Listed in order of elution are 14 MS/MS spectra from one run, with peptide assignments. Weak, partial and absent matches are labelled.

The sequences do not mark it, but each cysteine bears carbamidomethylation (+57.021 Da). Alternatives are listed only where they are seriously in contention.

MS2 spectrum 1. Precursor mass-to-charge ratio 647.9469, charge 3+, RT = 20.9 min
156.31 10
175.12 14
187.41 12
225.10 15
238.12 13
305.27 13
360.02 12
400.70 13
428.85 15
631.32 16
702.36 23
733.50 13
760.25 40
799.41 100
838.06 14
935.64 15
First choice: SHCCSQPGTQPAQEAQR, 90%
Peak identities: y_1 = 175.12, b_2 = 225.10, y_5 = 631.32, y_6 = 702.36, b_6 = 760.25, y_7 = 799.41

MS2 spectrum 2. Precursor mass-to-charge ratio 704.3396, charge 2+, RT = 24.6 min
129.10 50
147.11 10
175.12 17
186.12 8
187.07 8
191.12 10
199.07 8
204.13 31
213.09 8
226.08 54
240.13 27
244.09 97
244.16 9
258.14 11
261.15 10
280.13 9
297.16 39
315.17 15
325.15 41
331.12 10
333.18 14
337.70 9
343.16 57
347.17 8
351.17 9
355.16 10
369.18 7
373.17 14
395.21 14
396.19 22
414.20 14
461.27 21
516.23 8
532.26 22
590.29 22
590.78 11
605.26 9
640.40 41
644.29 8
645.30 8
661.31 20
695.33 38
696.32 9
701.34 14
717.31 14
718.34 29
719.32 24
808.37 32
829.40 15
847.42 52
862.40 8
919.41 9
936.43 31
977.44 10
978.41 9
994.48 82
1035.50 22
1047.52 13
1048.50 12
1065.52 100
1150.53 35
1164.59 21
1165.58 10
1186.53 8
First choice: ENVAFEQEKEGK, 99%
Peak identities: y_1-H2O = 129.10, y_1 = 147.11, y_2-H2O = 186.12, int. EG = 187.07, y_2 = 204.13, b_2-H2O = 226.08, int. EK-H2O = 240.13, b_2 = 244.09, int. EK = 258.14, a_3 = 315.17, b_3-H2O = 325.15, y_3 = 333.18, b_3 = 343.16, b_4-H2O = 396.19, b_4 = 414.20, y_4 = 461.27, precursor-H2O++ = 695.33, y_6-NH3 = 701.34, y_7-H2O = 829.40, y_7 = 847.42, y_8 = 994.48, y_9-H2O = 1047.52, y_9-NH3 = 1048.50, y_9 = 1065.52, y_10 = 1164.59, b_10-H2O = 1186.53

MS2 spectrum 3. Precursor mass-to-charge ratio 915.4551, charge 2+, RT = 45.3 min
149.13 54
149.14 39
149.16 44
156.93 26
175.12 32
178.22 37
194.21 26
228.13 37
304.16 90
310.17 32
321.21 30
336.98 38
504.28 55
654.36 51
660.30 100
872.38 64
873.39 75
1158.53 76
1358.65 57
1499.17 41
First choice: AGVMLTVGTKPDGSPDER, 90%
Peak identities: y_1 = 175.12, b_3 = 228.13, y_2 = 304.16, b_7-H2O = 654.36, y_6 = 660.30, y_8 = 872.38, y_11 = 1158.53, y_13 = 1358.65

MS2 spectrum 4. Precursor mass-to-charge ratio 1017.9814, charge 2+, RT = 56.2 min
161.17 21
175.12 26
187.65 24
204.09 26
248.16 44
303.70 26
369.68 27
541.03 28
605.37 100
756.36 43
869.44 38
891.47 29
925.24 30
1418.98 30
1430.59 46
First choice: KLCNSQSYYNGDPFITK, 60% or other, 40%
Peak identities: y_2 = 248.16, y_5 = 605.37, y_8 = 891.47, b_12 = 1430.59

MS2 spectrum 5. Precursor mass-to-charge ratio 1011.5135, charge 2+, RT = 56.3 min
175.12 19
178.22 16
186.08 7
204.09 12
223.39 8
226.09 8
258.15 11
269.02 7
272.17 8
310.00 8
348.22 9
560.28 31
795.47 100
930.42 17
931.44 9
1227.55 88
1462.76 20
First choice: TRPVILDPAEPTGDVGGGDR, 90%
Peak identities: y_1 = 175.12, b_2 = 258.15, y_6 = 560.28, b_7 = 795.47, y_10 = 930.42, y_13 = 1227.55, b_14 = 1462.76

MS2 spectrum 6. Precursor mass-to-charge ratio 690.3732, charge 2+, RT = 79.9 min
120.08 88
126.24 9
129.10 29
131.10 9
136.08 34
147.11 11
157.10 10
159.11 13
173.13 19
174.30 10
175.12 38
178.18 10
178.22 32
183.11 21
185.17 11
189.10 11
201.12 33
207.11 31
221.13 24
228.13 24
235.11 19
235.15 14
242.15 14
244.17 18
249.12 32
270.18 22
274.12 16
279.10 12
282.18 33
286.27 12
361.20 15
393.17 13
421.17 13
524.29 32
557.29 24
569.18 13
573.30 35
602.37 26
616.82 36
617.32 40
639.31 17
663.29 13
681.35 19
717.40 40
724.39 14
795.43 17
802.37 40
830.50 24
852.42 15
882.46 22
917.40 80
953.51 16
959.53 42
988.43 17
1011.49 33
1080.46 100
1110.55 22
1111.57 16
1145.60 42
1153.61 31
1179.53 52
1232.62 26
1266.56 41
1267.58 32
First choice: GVIVESAYSDIVK, 90%
Peak identities: a_2 = 129.10, Imm-Y = 136.08, y_1 = 147.11, b_2 = 157.10, b_3 = 270.18, y_6 = 724.39, y_7 = 795.43, y_8 = 882.46, y_9 = 1011.49, y_10 = 1110.55
Further peaks fit a co-eluting peptide: FSGEELDKLWR (2+, m/z 690.35): y_1 = 175.12, b_2 = 235.11, b_4 = 421.17, y_4 = 602.37, y_5 = 717.40, y_7 = 959.53, y_9 = 1145.60

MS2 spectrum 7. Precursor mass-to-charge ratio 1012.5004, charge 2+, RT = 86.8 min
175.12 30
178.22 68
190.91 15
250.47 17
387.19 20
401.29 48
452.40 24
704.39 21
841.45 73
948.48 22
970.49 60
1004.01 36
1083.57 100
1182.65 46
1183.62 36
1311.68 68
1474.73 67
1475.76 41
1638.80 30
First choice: KEEYYEVLEHTSDILR, 99%
Peak identities: y_1 = 175.12, b_3 = 387.19, y_3 = 401.29, y_6 = 704.39, y_7 = 841.45, y_8 = 970.49, y_9 = 1083.57, y_10 = 1182.65, y_11 = 1311.68, y_12 = 1474.73

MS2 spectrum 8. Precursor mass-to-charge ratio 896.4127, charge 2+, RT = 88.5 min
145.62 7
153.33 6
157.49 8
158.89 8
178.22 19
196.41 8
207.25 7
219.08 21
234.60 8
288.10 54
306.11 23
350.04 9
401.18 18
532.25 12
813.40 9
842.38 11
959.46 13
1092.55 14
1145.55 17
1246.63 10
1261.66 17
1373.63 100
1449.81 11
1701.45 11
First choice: AM[Oxidation]SIPMWVDNVQCPK, 90%
Peak identities: b_2 = 219.08, b_3-H2O = 288.10, b_3 = 306.11, b_4-H2O = 401.18, y_4 = 532.25, y_7-H2O = 842.38, y_8 = 959.46, y_9 = 1145.55, y_11 = 1373.63

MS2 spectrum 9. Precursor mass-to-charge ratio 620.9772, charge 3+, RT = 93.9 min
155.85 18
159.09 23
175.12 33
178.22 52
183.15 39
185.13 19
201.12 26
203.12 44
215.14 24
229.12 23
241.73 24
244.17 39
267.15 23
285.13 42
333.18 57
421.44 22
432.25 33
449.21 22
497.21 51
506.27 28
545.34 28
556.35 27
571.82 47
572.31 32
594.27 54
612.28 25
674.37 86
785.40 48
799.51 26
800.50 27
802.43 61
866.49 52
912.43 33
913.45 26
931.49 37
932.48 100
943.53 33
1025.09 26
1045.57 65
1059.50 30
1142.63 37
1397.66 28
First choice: FGMKPYTSFQELVGEK, 90%
Peak identities: y_3 = 333.18, y_4 = 432.25, y_5 = 545.34, y_6 = 674.37, y_7-NH3 = 785.40, y_7 = 802.43, b_8 = 912.43, y_8-H2O = 931.49, y_8-NH3 = 932.48, b_9 = 1059.50

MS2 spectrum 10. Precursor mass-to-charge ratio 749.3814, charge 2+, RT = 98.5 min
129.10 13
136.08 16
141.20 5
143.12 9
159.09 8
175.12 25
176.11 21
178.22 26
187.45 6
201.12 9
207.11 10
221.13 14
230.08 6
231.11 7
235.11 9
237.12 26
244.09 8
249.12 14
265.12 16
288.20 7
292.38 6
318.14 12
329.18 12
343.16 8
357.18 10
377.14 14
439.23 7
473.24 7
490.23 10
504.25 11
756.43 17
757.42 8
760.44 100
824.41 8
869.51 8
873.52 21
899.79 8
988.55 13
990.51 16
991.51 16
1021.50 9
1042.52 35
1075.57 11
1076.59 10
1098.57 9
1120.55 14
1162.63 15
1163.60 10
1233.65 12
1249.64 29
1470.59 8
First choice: FTSSSDIPVEFIR, 99%
Peak identities: y_1 = 175.12, a_2 = 221.13, b_2-H2O = 231.11, b_2 = 249.12, y_2 = 288.20, b_3-H2O = 318.14, y_6 = 760.44, y_7 = 873.52, y_8 = 988.55, y_9 = 1075.57, y_11 = 1249.64

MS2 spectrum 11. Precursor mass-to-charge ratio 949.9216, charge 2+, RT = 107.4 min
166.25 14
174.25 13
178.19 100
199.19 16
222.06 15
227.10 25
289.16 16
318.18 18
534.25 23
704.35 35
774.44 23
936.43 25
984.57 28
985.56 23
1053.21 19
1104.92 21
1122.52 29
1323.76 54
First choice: MTPENGFWTMGLTDGNK, 90%
Peak identities: y_3 = 318.18, y_5 = 534.25, y_7 = 704.35, y_9 = 936.43, y_10 = 1122.52

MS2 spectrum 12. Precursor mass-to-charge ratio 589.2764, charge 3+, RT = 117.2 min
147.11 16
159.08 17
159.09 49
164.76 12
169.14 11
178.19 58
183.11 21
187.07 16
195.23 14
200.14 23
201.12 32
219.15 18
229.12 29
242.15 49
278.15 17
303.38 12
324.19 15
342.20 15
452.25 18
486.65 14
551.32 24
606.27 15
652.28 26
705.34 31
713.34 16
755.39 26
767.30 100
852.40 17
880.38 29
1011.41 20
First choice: EVLQVGEMIDNMEMK, 99%
Peak identities: y_1 = 147.11, int. GE-CO = 159.08, int. GE = 187.07, a_2 = 201.12, b_2 = 229.12, int. LQ = 242.15, y_2 = 278.15, b_3-H2O = 324.19, b_3 = 342.20, b_4-H2O = 452.25, b_5-H2O = 551.32, y_5 = 652.28, b_7 = 755.39, y_6 = 767.30, y_7 = 880.38, y_8 = 1011.41

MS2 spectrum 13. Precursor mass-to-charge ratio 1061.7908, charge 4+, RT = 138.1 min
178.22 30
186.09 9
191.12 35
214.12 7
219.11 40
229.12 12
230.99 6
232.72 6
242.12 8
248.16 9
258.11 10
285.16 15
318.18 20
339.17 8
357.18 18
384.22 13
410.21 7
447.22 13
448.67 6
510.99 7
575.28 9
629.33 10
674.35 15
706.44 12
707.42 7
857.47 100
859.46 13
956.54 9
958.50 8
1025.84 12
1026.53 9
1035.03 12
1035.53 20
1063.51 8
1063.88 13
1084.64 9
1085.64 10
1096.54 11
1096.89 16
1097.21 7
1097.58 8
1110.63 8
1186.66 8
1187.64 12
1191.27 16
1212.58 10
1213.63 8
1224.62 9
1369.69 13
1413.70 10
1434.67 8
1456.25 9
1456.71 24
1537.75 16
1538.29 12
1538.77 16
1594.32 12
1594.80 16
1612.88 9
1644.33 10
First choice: AFVEQVANVVLYSSDYYVKPVAMEEAQEKVPPNSTLTK, 90%
Peak identities: int. AN = 186.09, a_2 = 191.12, int. NV = 214.12, b_2 = 219.11, int. VE = 229.12, y_2 = 248.16, int. EQ = 258.11, int. VAN = 285.16, b_3 = 318.18, int. VEQ-H2O = 339.17, int. VEQ = 357.18, int. VANV = 384.22, b_4 = 447.22, b_5 = 575.28, b_6 = 674.35, y_8 = 857.47, y_9 = 956.54, b_9 = 958.50, y_19-NH3++ = 1026.53, y_19++ = 1035.03, y_19++ M+1 = 1035.53, y_10 = 1084.64, y_10 M+1 = 1085.64, b_29+++ = 1096.89, b_22-NH3++ = 1213.63, y_26++ = 1456.25, y_27++ = 1537.75, y_28++ = 1594.32

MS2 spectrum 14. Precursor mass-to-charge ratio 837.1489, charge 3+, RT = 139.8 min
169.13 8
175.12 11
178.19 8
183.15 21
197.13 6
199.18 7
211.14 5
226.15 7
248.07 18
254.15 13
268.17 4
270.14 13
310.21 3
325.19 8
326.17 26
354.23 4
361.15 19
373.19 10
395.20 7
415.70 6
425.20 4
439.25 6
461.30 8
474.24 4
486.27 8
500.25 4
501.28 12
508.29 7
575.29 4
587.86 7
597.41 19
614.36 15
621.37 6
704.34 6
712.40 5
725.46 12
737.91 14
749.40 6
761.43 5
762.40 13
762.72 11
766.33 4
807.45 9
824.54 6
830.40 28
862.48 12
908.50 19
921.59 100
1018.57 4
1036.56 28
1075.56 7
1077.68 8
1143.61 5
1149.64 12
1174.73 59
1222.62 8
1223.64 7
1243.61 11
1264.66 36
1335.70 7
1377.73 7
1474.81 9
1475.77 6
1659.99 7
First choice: SCLITFKPGAFIPGVPVQPVLLR, 99%
Peak identities: y_1 = 175.12, b_2 = 248.07, int. PGV = 254.15, int. IPG = 268.17, int. PVL = 310.21, int. PVQ = 325.19, b_3 = 361.15, int. PGAF = 373.19, y_8++ = 461.30, b_4 = 474.24, b_5 = 575.29, y_11++ = 587.86, y_5 = 597.41, b_6-H2O = 704.34, y_6 = 725.46, y_7 = 824.54, y_8 = 921.59, b_10 = 1075.56, y_10 = 1077.68, y_11 = 1174.73, b_11 = 1222.62, b_12 = 1335.70, y_16 = 1659.99
Further peaks fit a co-eluting peptide: AEPIDIQTWILGYR (2+, m/z 837.94): y_3 = 395.20, y_4 = 508.29, y_5 = 621.37, y_6 = 807.45, y_7 = 908.50, y_8 = 1036.56, y_9 = 1149.64, y_10 = 1264.66

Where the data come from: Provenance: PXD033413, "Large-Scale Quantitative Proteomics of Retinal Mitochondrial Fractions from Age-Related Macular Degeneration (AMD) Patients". The sample was obtained from Homo sapiens. Sample conditions: material: retinal pigment epithelium, organelle-enriched fraction; clinical group: early AMD (Minnesota Grading System stage 2). Peptides were generated by digestion with trypsin. The mass spectrometer was Orbitrap Fusion Lumos.